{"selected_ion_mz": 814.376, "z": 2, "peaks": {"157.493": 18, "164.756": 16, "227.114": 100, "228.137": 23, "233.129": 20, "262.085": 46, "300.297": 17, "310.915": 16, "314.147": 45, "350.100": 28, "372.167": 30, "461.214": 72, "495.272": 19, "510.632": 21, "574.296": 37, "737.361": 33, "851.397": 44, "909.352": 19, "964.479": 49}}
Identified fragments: 227.114 -> y2, 262.085 -> int M(ox)N, 314.147 -> y3, 350.100 -> b3, 372.167 -> int FSH, 461.214 -> y4, 574.296 -> y5, 737.361 -> y6, 851.397 -> y7, 964.479 -> y8
Likeliest peptide: SDM(ox)NTVLNYIFSHA
Posterior probability: 99%
Mods: oxidation on M3
Elemental formula: C71H106N18O24S
Intensity explained: 74%
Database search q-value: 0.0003
Protein's organism: Homo sapiens
Neutral mass: 1626.737 Da
Cleavage: one end was not made by the enzyme
Residues the ladder does not order: S1-M3, N4-V6, H13-A14

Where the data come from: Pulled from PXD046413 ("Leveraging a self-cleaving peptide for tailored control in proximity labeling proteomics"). Taxon: Homo sapiens. Sample details: material: cells; extract: streptavidin pull-down of biotinylated proteins. The peptides result from digestion with trypsin. The peptides were measured on Q Exactive HF. Fragment peaks have been charge-reduced to 1+ wherever their charge could be determined.